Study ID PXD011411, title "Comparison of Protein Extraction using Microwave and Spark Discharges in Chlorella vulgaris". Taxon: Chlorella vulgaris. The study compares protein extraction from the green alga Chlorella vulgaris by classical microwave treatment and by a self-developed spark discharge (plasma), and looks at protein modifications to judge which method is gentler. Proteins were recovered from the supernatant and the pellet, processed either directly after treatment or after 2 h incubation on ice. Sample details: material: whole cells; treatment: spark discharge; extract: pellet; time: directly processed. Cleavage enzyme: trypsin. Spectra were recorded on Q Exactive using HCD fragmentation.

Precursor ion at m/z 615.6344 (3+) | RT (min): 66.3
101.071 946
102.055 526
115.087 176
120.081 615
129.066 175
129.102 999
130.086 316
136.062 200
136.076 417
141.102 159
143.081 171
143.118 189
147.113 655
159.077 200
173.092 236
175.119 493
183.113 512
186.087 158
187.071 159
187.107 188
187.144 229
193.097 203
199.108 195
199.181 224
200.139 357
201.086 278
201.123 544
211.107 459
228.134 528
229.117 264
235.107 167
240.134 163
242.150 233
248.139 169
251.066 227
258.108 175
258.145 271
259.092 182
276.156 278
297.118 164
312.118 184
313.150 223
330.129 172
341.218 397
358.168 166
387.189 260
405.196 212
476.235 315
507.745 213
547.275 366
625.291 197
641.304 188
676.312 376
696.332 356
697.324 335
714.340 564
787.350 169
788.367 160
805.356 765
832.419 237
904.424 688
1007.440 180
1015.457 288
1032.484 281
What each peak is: y(1) 147.113, y(2) 276.156, y(3) 405.196, y(4) 476.235, y(5) 547.275, y(6) 676.312, y(7) 805.356, y(8) 904.424, y(9) 1032.484, b(2) 228.134, b(7) 714.340, y(1)-H2O 129.102, y(1)-NH3 130.086, y(2)-H2O 258.145, y(3)-H2O 387.189, y(7)-H2O 787.350, y(9)-NH3 1015.457, y(9)-H2O++ 507.745, b(2)-NH3 211.107, b(6)-H2O 625.291, b(7)-H2O 696.332, a(1) 101.071, a(2) 200.139, internal AA-CO 115.087, internal AA 143.081, internal SA 159.077, internal EA-CO 173.092, internal EA 201.086, internal VE-CO 201.123, internal VE 229.117, internal AAV 242.150, internal EQ 258.108, internal EE 259.092, internal EEA-H2O 312.118, internal EEA 330.129, imm(E) 102.055
Peptide: QVEQSAAVQVEEAAEEK, 99%
Modified residues: none
Molecular formula: C76H125N21O32
Matched intensity: 66%
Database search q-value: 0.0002
From protein: Uncharacterized protein (D9Q98_007998, A0A9D4YTV4)
Residues: 85-101
Organism: Chlorella vulgaris
Neutral mass: 1843.881 Da